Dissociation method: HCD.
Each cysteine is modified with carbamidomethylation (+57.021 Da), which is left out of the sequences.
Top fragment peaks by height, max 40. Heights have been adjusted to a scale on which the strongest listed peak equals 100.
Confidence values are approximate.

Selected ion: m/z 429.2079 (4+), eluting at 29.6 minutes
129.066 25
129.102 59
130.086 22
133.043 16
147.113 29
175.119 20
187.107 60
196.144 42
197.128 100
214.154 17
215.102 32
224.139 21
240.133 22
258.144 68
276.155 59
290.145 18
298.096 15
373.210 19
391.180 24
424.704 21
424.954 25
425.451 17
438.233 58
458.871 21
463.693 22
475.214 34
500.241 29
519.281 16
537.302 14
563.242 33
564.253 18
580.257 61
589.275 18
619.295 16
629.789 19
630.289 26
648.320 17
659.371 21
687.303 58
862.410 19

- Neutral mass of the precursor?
  With 1.00728 as the proton mass, (m/z − 1.00728) × 4 = 1712.802 Da.

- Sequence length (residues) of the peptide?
  It contains 14 residues.

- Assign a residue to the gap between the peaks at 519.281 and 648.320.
  The match is glutamate (E): gap 129.039, residue mass 129.043.

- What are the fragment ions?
  147.113 is y1 +K, 276.155 is y2 +E, 391.180 is y3 +D, 519.281 is y4 +K, 648.320 is y5 +E, 862.410 is y7 +DV, 500.241 is y8^2+ +H, 580.257 is y9^2+ +C, 629.789 is y10^2+ +V, 687.303 is y11^2+ +D, 129.102 is y1-H2O, 130.086 is y1-NH3, 258.144 is y2-H2O, 224.139 is b2-H2O, 438.233 is b4-H2O, 537.302 is b5-H2O, 475.214 is b8-H2O^2+, 589.275 is b10-H2O^2+, 214.154 is a2, 424.704 is parent-H2O^4+, 424.954 is parent-NH3^4+, 187.107 is internal VD-CO, 215.102 is internal VD, 298.096 is internal CH, 133.043 is C(cam) immonium, 630.289 is y10^2+ isotope

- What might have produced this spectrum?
  QIVDVCHDVEKDEK 99%

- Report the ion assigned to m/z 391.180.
  Peak m/z 391.180 -> y3: the last 3 residues (DEK), charge 1+.